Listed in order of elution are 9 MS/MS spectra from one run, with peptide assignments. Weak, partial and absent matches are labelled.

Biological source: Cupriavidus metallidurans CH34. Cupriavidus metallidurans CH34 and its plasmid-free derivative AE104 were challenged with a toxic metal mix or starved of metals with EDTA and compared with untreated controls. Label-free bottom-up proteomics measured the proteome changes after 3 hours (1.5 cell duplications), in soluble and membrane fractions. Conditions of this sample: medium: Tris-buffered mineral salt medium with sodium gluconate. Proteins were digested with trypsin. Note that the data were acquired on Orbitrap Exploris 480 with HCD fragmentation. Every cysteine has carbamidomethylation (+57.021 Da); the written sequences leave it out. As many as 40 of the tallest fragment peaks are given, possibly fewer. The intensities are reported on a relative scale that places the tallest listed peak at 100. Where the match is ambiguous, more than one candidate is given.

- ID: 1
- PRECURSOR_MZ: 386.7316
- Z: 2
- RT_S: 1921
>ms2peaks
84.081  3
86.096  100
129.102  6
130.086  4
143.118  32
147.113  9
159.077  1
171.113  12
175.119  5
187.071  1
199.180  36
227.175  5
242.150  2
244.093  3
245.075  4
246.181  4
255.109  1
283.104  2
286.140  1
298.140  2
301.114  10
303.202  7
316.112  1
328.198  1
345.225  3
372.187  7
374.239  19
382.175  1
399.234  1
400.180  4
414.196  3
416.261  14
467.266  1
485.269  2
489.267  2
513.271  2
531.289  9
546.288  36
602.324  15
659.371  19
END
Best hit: LLGDAGVK (0.99)
Cleavages seen: 7 of 7
From protein: Universal stress protein, UspA family (uspA8, Q1LI08)
Species: Cupriavidus metallidurans
Order not fixed by the main ion series: none
Fragment assignments: imm. K-NH3 (84.08) | imm. L/I (86.10) | y1-H2O (129.10) | y1-NH3 (130.09) | internal LG-CO (143.12) | y1 (147.11) | internal DA-CO (159.08) | internal LG (171.11) | internal DA (187.07) | a2 (199.18) | b2 (227.18) | internal GDA (244.09) | y2 (246.18) | internal LGD (286.14) | internal GDAG (301.11) | y3 (303.20) | y4 (374.24) | y5 (489.27) | y6 (546.29) | y7 (659.37)

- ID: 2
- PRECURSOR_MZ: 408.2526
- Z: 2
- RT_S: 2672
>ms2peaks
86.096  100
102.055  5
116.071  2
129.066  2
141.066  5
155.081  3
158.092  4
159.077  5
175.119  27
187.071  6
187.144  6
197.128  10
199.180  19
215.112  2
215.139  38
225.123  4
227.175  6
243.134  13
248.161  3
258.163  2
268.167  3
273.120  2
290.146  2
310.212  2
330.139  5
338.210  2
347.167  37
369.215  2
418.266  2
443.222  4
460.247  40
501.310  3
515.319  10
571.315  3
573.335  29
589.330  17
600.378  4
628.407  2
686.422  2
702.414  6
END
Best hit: LLETIAR (0.25) / ILDVSLR (0.15)
Fragment assignments for the first candidate: imm. L/I (86.10) | imm. E (102.06) | y1-NH3 (158.09) | y1 (175.12) | internal TI-CO (187.14) | internal TI-H2O (197.13) | a2 (199.18) | internal TI (215.14) | internal LE-H2O (225.12) | b2 (227.18) | internal LE (243.13) | b3-H2O (338.21) | y5-H2O (571.32) | y5 (589.33) | y6 (702.41)

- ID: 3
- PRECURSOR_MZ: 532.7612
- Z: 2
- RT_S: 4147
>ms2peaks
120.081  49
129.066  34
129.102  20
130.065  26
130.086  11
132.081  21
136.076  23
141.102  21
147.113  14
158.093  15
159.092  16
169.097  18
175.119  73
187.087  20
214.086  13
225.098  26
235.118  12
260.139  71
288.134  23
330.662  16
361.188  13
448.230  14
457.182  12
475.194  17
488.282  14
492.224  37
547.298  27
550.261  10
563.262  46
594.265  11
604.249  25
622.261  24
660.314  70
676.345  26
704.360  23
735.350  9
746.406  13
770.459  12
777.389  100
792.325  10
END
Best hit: TWTEVSWR (0.90)
Cleavages seen: 5 of 7
From protein: Phosphoribosylformylglycinamidine synthase (purL, Q1LM77)
Species: Cupriavidus metallidurans
Order not fixed by the main ion series: T1-W2, S6-W7
Fragment assignments: y1-NH3 (158.09) | imm. W (159.09) | y1 (175.12) | a2 (260.14) | b2 (288.13) | a3 (361.19) | y3 (448.23) | y4 (547.30) | y5 (676.35) | y6 (777.39)

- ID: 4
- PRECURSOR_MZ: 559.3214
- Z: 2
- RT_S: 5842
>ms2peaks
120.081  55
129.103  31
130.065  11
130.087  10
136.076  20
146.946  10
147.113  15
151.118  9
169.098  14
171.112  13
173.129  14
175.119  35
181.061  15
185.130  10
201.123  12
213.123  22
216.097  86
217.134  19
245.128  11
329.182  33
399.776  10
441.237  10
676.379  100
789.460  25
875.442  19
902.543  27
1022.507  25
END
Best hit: SQLLPSGFLR (0.85)
Cleavages seen: 4 of 9
From protein: TonB-dependent copper receptor (oprC, Q1LEF7)
Species: Cupriavidus metallidurans
Order not fixed by the main ion series: S1-Q2, P5-L9
Fragment assignments: imm. F (120.08) | y1 (175.12) | b2 (216.10) | b3 (329.18) | y6 (676.38) | y7 (789.46) | y8 (902.54)

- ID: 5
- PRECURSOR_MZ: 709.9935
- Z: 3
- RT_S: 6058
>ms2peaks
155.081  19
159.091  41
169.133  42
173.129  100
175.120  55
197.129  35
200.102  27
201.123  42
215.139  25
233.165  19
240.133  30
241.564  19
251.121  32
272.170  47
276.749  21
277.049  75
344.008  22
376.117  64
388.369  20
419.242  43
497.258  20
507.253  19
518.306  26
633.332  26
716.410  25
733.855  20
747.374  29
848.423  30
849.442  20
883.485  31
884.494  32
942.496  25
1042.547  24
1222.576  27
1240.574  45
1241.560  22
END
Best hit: unknown

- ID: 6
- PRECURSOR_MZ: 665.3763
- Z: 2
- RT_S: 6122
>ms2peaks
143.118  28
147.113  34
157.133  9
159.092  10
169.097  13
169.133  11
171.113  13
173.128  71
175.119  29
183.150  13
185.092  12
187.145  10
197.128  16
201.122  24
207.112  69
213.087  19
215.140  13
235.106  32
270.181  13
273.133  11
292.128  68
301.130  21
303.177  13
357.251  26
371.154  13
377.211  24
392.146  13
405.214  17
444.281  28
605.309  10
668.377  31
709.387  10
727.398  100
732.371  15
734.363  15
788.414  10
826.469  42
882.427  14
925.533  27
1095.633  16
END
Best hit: unknown

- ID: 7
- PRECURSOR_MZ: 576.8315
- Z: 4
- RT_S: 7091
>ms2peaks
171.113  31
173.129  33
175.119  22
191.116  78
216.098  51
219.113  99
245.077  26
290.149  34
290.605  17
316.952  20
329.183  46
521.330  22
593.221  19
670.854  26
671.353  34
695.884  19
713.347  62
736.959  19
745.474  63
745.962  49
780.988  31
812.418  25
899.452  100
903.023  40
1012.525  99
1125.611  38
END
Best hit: no peptide assigned
Part of the spectrum fits: FAAVSQLLSVTHNWR, charge 3, m/z 576.98; its peaks: y1 (175.12) | b2 (219.11) | b3 (290.15) | y5 (713.35) | y6 (812.42) | y7 (899.45) | y9 (1125.61)

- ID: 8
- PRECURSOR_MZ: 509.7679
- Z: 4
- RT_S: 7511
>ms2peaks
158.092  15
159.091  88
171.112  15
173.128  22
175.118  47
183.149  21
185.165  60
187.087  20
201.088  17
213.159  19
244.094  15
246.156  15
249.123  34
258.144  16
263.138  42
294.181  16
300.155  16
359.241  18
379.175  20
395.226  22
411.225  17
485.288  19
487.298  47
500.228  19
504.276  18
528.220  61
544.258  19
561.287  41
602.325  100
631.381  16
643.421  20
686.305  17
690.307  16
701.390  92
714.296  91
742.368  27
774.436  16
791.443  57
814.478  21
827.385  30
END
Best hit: KMLGMLFETGHPWITFK (0.85)
Cleavages seen: 5 of 16
From protein: Ribonucleoside-diphosphate reductase (nrdA, Q1LIR6)
Species: Cupriavidus metallidurans
Order not fixed by the main ion series: K1-M5, L6-F7, E8-H11, P12-I14, F16-K17
Fragment assignments: imm. W (159.09) | y2 (294.18) | y3 (395.23) | b7²⁺ (411.23) | b5-NH3 (544.26) | b5 (561.29) | y6 (791.44)

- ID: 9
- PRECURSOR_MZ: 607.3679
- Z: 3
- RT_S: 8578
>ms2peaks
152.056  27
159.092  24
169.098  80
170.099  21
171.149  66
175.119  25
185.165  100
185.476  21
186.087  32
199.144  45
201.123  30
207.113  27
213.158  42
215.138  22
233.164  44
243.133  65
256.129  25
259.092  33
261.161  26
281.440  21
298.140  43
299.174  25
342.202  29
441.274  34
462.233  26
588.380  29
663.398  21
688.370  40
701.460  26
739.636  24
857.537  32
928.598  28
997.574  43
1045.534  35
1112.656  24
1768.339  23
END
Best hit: VVLEVPAPSAGVLSQIIK (0.90)
Cleavages seen: 7 of 17
From protein: Dihydrolipoyllysine-residue succinyltransferase component of 2-oxoglutarate dehydrogenase complex (sucB, Q1LLP8)
Species: Cupriavidus metallidurans
Order not fixed by the main ion series: L3-E4, V5-A7, P8-S9, G11-V12, S14-K18
Fragment assignments: a2 (171.15) | b2 (199.14) | internal APS (256.13) | internal VLE (342.20) | b4 (441.27) | y5 (588.38) | y6 (701.46) | y8 (857.54) | y9 (928.60) | y11 (1112.66)